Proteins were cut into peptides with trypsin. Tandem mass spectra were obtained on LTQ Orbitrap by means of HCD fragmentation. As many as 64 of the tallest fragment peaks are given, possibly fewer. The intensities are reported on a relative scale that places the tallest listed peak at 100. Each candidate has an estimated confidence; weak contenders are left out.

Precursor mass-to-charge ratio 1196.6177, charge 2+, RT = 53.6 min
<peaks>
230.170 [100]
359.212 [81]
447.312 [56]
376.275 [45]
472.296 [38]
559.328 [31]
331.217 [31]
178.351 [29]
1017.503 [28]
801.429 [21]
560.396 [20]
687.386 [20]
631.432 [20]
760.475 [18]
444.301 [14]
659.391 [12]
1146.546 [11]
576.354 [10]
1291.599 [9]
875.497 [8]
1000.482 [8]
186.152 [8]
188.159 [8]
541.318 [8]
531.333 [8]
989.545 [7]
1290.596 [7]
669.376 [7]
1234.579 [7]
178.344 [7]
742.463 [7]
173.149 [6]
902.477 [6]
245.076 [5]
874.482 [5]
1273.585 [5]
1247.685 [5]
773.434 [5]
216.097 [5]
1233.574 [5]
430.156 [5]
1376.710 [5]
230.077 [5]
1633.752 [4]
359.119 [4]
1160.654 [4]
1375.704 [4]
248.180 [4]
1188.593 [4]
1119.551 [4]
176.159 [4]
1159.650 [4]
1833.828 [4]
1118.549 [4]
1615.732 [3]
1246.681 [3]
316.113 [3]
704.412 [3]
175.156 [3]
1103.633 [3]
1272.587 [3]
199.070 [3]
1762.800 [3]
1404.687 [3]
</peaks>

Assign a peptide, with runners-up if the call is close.
[TMT6plex]-ELSQNTDESGLNDEAIAK[TMT6plex]
Estimated confidence: secure, 99%
Close rivals: none in contention

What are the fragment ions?
216.097 (internal SQ) | 230.077 (internal ND) | 230.170 (intact tag) | 245.076 (internal DE) | 316.113 (internal DEA) | 331.217 (a1) | 359.119 (internal NDE) | 359.212 (b1) | 376.275 (y1) | 430.156 (internal NDEA) | 444.301 (a2) | 447.312 (y2) | 472.296 (b2) | 531.333 (a3) | 541.318 (b3-H2O) | 559.328 (b3) | 560.396 (y3) | 631.432 (y4) | 659.391 (a4) | 669.376 (b4-H2O) | 687.386 (b4) | 742.463 (y5-H2O) | 760.475 (y5) | 773.434 (a5) | 801.429 (b5) | 874.482 (a6) | 875.497 (y6) | 902.477 (b6) | 989.545 (y7) | 1000.482 (b7-NH3) | 1017.503 (b7) | 1118.549 (a8) | 1119.551 (a8 isotope) | 1146.546 (b8) | 1159.650 (y9) | 1160.654 (y9 isotope) | 1233.574 (b9) | 1234.579 (b9 isotope) | 1246.681 (y10) | 1247.685 (y10 isotope) | 1272.587 (b10-H2O) | 1290.596 (b10) | 1291.599 (b10 isotope) | 1615.732 (b13-NH3)

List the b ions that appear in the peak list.
b1, b2, b3, b4, b5, b6, b7, b8, b9 and b10.